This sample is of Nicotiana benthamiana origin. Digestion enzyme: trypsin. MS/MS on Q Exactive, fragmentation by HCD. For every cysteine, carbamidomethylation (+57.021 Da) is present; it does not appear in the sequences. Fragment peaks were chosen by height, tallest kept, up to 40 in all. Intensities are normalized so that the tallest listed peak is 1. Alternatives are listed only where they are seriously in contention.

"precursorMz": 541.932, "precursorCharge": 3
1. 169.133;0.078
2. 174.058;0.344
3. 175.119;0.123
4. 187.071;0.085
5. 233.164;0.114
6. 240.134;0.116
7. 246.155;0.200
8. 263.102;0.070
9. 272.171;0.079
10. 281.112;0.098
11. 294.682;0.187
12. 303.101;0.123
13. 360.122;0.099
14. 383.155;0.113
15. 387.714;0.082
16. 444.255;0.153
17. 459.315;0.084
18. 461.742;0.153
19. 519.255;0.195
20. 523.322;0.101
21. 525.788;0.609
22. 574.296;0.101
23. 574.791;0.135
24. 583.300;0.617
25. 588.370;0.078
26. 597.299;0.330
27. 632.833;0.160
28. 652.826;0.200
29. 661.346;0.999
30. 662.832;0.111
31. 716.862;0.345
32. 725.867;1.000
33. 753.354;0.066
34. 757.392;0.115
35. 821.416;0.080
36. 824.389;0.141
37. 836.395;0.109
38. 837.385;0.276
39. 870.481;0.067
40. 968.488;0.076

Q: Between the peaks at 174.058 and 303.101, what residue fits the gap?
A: Delta = 129.043; match: glutamate (E) (residue mass 129.043).

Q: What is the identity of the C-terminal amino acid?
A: K (lysine).

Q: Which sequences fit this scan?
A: (ac)-MEGVDYLADERRK, 99%

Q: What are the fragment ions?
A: [(174.058, "b1"), (187.071, "internal EG"), (294.682, "y4 2+"), (303.101, "b2"), (360.122, "b3"), (387.714, "y6 2+"), (444.255, "y7 2+"), (459.315, "y3"), (525.788, "y8 2+"), (574.296, "y9-H2O 2+"), (574.791, "y9-NH3 2+"), (583.300, "y9 2+"), (632.833, "y10 2+"), (652.826, "y11-NH3 2+"), (661.346, "y11 2+"), (716.862, "y12-H2O 2+"), (725.867, "y12 2+"), (757.392, "y6-NH3"), (870.481, "y7-NH3")]

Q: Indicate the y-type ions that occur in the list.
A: y3, y4, y6, y7, y8, y9, y10, y11 and y12.

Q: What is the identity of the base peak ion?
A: The m/z 725.867 peak is y12 2+, meaning the last 12 residues (EGVDYLADERRK), charge 2+.

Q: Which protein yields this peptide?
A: Acyl-coenzyme A oxidase (LOC104233747, A0A1U7X3Q7, Nicotiana sylvestris), residues 1 to 13; the same sequence is also encoded elsewhere (other genes: 2).